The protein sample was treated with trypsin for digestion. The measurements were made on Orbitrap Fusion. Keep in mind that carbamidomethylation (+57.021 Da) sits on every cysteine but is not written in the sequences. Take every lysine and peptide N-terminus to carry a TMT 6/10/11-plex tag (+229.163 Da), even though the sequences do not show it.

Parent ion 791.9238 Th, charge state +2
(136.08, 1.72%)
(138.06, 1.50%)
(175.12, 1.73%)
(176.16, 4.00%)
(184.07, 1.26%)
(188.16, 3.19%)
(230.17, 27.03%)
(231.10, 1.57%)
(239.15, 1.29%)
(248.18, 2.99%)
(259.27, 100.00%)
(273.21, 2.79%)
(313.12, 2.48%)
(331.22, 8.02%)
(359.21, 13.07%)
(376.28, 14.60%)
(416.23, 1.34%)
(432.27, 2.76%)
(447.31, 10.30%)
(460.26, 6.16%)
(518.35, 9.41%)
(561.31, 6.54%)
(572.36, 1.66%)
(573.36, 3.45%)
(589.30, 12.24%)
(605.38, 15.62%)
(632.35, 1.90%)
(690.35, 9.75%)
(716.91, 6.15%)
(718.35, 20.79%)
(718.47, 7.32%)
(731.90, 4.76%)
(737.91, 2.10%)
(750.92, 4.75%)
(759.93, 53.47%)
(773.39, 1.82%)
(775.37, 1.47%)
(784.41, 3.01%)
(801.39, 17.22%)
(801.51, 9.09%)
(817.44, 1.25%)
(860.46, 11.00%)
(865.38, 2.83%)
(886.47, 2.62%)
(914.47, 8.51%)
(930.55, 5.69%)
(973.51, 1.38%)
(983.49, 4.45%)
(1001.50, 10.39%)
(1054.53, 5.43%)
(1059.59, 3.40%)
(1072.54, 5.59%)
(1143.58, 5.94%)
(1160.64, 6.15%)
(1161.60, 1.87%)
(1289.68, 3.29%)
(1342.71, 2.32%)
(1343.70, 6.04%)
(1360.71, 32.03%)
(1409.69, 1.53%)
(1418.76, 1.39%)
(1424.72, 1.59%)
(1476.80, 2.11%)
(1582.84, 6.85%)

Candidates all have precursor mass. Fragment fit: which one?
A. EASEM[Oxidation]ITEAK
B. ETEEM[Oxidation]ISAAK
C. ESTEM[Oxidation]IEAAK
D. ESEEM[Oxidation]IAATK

Candidate B: ETEEM[Oxidation]ISAAK. Matched b and y fragment ions: 3 for A, 10 for B, 4 for C and 2 for D.

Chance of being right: 99%
Identified fragments: y1 = 376.28 | y2 = 447.31 | y3 = 518.35 | y4 = 605.38 | y5 = 718.47 | b1 = 359.21 | b2 = 460.26 | b3 = 589.30 | b4 = 718.35 | b5 = 865.38 | y6-CH4SO = 801.51 | y7-CH4SO = 930.55 | y8-CH4SO = 1059.59 | y9-CH4SO = 1160.64 | b5-CH4SO = 801.39 | b6-CH4SO = 914.47 | b7-CH4SO = 1001.50 | b8-CH4SO = 1072.54 | b9-CH4SO = 1143.58 | a1 = 331.22 | a2 = 432.27 | a3 = 561.31 | a4 = 690.35 | prec-CH4SO^2 = 759.93 | prec = 1582.84 | tag ion = 230.17